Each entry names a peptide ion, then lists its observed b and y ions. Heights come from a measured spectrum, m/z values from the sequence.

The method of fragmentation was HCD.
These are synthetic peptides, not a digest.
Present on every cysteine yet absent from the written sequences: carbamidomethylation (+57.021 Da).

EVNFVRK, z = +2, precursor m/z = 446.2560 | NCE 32
147.113 -- 86 y1
229.118 -- 21 b2
275.179 -- 17 y4++
303.214 -- 14 y2
332.200 -- 21 y5++
402.282 -- 31 y3
549.351 -- 52 y4
663.394 -- 100 y5

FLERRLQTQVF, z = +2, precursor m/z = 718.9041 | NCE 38
166.086 -- 28 y1
261.160 -- 20 b2
265.155 -- 17 y2
351.706 -- 10 b5++
393.213 -- 1 y3
408.248 -- 10 b6++
472.277 -- 9 b7++
522.801 -- 18 b8++
524.307 -- 47 y8++
546.303 -- 6 b4
586.830 -- 38 b9++
588.828 -- 3 y9++
636.365 -- 9 b10++
645.370 -- 100 y10++
702.405 -- 6 b5
815.489 -- 3 b6
891.505 -- 7 y7
1044.595 -- 4 b8

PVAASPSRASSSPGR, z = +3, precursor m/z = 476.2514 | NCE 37
165.100 -- 2 y3++
175.119 -- 11 y1
197.128 -- 17 b2
268.166 -- 7 b3
329.193 -- 5 y3
501.260 -- 11 y10++
544.776 -- 12 y11++
580.294 -- 23 y12++
590.289 -- 4 y6
615.813 -- 100 y13++
661.326 -- 7 y7
665.347 -- 45 y14++

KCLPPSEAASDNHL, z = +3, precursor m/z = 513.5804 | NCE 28
132.102 -- 17 y1
250.138 -- 2 b4++
269.161 -- 13 y2
289.133 -- 4 b2
293.135 -- 4 y5++
298.665 -- 10 b5++
328.654 -- 12 y6++
342.181 -- 7 b6++
364.172 -- 8 y7++
383.204 -- 15 y3
402.217 -- 49 b3
406.702 -- 17 b7++
442.221 -- 24 b8++
477.739 -- 14 b9++
498.231 -- 27 y4
499.270 -- 41 b4
520.736 -- 7 y10++
521.255 -- 5 b10++
569.262 -- 21 y11++
585.263 -- 100 y5
596.323 -- 7 b5
656.300 -- 83 y6
683.354 -- 20 b6
704.320 -- 3 b13++
727.337 -- 51 y7
812.397 -- 53 b7
856.380 -- 9 y8
883.434 -- 15 b8
943.412 -- 9 y9

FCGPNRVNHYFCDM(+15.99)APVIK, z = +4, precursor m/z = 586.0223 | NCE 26
147.113 -- 19 y1
228.663 -- 7 y4++
260.197 -- 14 y2
308.106 -- 20 b2
456.318 -- 17 y4
475.228 -- 4 y8++
504.232 -- 3 y12+++
527.355 -- 9 y5
541.751 -- 5 b9++
556.566 -- 11 b13+++
605.578 -- 13 b14+++
623.283 -- 8 b10++
629.257 -- 4 b15+++
659.654 -- 7 y16+++
674.391 -- 5 y6
678.661 -- 100 y17+++
696.817 -- 4 b11++
732.005 -- 39 y18+++
732.326 -- 49 b6
789.417 -- 6 y7
805.379 -- 3 y13++
834.346 -- 15 b13++
907.863 -- 5 b14++
943.382 -- 8 b15++
949.448 -- 7 y8
1041.443 -- 6 b17++
1096.517 -- 3 y9

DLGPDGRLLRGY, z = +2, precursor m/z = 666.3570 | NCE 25
182.081 -- 1 y1
229.118 -- 2 b2
239.103 -- 1 y2
286.140 -- 1 b3
395.204 -- 1 y3
417.751 -- 37 y7++
498.219 -- 1 b5
523.791 -- 1 y9++
547.309 -- 9 b10++
552.301 -- 4 y10++
575.820 -- 2 b11++
608.844 -- 100 y11++
621.372 -- 1 y5
834.494 -- 2 y7

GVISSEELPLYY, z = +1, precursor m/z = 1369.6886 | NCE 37
157.097 -- 16 b2
182.081 -- 12 y1
270.181 -- 56 b3
345.145 -- 100 y2
357.213 -- 31 b4
444.245 -- 4 b5
458.229 -- 5 y3
555.281 -- 38 y4
573.288 -- 10 b6
668.365 -- 4 y5
702.330 -- 14 b7
797.408 -- 2 y6
815.415 -- 2 b8
912.467 -- 1 b9

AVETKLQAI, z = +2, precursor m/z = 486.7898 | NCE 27
132.102 -- 19 y1
171.113 -- 61 b2
203.139 -- 17 y2
300.155 -- 5 b3
331.198 -- 4 y3
385.724 -- 3 b7++
401.203 -- 3 b4
401.737 -- 1 y7++
421.243 -- 2 b8++
444.282 -- 4 y4
451.271 -- 3 y8++
529.298 -- 1 b5
572.377 -- 10 y5
642.382 -- 3 b6
673.424 -- 34 y6
770.441 -- 12 b7
802.467 -- 100 y7
841.478 -- 11 b8
901.535 -- 2 y8

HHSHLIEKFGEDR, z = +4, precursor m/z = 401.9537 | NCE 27
138.066 -- 2 b2++
175.119 -- 18 y1
238.609 -- 1 y4++
250.112 -- 40 b4++
275.125 -- 31 b2
290.146 -- 24 y2
306.654 -- 25 b5++
312.143 -- 13 y5++
362.157 -- 11 b3
363.196 -- 6 b6++
369.533 -- 6 y9+++
376.190 -- 23 y6++
377.202 -- 10 b9+++
396.209 -- 11 b10+++
415.219 -- 8 y10+++
419.188 -- 11 y3
427.717 -- 11 b7++
440.712 -- 23 y7++
444.230 -- 12 y11+++
476.210 -- 100 y4
477.565 -- 4 b12+++
489.916 -- 38 y12+++
491.764 -- 5 b8++
497.254 -- 64 y8++
499.216 -- 53 b4
553.796 -- 34 y9++
612.300 -- 11 b5
622.325 -- 2 y10++
623.278 -- 72 y5
665.841 -- 2 y11++
725.384 -- 8 b6
751.373 -- 22 y6
854.427 -- 6 b7
880.416 -- 22 y7
993.500 -- 2 y8

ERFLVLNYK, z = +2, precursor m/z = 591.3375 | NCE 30
147.113 -- 42 y1
286.151 -- 5 b2
310.176 -- 57 y2
379.732 -- 3 b6++
424.219 -- 21 y3
433.219 -- 2 b3
436.753 -- 4 b7++
526.816 -- 25 y8++
537.303 -- 17 y4
546.303 -- 13 b4
636.372 -- 6 y5
645.372 -- 47 b5
749.456 -- 1 y6
758.456 -- 49 b6
872.499 -- 100 b7
896.524 -- 5 y7
1035.562 -- 31 b8

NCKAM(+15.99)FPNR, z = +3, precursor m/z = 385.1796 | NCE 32
175.119 -- 25 y1
193.611 -- 12 y3++
267.145 -- 2 y4++
275.081 -- 2 b2
289.162 -- 15 y2
340.663 -- 1 y5++
376.181 -- 1 y6++
386.215 -- 100 y3
403.176 -- 1 b3
433.188 -- 1 b7++
440.229 -- 6 y7++
474.213 -- 2 b4
520.244 -- 2 y8++
533.283 -- 23 y4
621.248 -- 1 b5
680.318 -- 4 y5
751.356 -- 6 y6